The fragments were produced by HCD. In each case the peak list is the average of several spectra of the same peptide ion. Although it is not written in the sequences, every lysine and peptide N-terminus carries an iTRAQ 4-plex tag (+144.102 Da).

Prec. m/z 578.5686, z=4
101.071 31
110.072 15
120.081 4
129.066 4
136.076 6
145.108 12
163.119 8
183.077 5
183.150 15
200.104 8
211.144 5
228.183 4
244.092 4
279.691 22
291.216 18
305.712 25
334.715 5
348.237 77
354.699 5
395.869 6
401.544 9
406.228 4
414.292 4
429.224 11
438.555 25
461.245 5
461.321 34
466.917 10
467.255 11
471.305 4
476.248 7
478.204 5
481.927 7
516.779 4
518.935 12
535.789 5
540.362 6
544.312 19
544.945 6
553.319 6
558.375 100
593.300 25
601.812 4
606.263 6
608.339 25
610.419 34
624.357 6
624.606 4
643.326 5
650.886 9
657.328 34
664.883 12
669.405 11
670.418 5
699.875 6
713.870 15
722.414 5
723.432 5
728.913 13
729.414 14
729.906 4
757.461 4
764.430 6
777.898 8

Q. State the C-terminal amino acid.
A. That is lysine (K).

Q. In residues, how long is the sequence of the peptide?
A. Peptide length = 17 residues.

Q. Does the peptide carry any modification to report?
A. Yes, the peptide has phosphorylation on T4.

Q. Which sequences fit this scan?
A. LRLT(ph)PQHDQIQAQPLGK (99%)

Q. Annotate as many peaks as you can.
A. 291.216: y1+, 348.237: y2+, 461.321: y3+, 558.375: y4+, 279.691: y4++, 414.292: b2+, 354.699: b4++, 467.255: b6++, 535.789: b7++, 593.300: b8++, 395.869: b8+++, 657.328: b9++, 438.555: b9+++, 713.870: b10++, 476.248: b10+++, 777.898: b11++, 518.935: b11+++, 540.362: y4-H2O+, 669.405: y5-NH3+, 610.419: b4-H3PO4+, 305.712: b4-H3PO4++, 544.312: b8-H3PO4++, 608.339: b9-H3PO4++, 664.883: b10-H3PO4++, 728.913: b11-H3PO4++, 764.430: b12-H3PO4++, 183.150: int. PL-CO, 200.104: int. QA, 211.144: int. PL, 244.092: int. DQ, 478.204: int. PQHD, 606.263: int. PQHDQ, 101.071: Imm-Q, 110.072: Imm-H, 145.108: intact tag, 670.418: y5-NH3+ M+1, 729.414: b11-H3PO4++ M+1, 729.906: b11-H3PO4++ M+2

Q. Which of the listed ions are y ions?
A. y1, y2, y3 and y4.

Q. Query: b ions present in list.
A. b2, b4, b6, b7, b8, b9, b10 and b11.

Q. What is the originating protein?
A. mRNA-decapping enzyme 1A (Dcp1a, Q91YD3), residues 417 to 433.

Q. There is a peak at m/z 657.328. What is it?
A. m/z 657.328 is identified as b9++, representing the first 9 residues (LRLTPQHDQ), charge 2+.